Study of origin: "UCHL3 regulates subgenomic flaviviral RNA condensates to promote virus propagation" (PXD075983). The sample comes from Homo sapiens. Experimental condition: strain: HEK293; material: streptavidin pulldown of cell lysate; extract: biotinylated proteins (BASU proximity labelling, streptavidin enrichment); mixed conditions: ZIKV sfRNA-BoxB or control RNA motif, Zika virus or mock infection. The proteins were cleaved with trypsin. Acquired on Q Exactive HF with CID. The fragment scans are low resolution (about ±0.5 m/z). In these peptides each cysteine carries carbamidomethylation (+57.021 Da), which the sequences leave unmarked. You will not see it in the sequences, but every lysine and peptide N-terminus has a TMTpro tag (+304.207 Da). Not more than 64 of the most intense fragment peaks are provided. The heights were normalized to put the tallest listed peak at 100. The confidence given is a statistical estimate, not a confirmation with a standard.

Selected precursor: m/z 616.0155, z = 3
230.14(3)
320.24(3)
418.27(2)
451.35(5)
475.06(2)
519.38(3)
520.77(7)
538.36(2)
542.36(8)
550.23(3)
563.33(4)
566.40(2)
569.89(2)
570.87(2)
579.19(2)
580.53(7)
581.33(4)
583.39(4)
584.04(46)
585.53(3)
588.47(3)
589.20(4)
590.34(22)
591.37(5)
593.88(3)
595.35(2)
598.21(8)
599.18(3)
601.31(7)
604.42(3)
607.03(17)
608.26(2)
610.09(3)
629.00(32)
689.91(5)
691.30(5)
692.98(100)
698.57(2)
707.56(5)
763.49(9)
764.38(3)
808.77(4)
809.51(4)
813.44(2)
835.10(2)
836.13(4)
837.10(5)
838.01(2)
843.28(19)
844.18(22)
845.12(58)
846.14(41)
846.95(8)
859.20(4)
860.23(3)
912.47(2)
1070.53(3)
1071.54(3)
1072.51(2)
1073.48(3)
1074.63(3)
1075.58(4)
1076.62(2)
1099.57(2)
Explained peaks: y1 (451.35), y4 (763.49), y7++ (585.53), y8++ (629.00), b3 (590.34), b10++ (698.57), b3 M+1 (591.37)
Peptide matches: {"GIDSSYRPSQK": 0.90}
Mods: only the fixed ones; Chemical formula: C68[13C]14H134N18[15N]4O25; Calculated monoisotopic mass: 1845.0242 Da; Error: +0.3 ppm; Explained intensity: 14%; Bond coverage: 4 of 10; Species: Homo sapiens; Measured neutral mass: 1845.025 Da; Residues whose order the peaks leave open: G1-D3, S5-R7, P8-Q10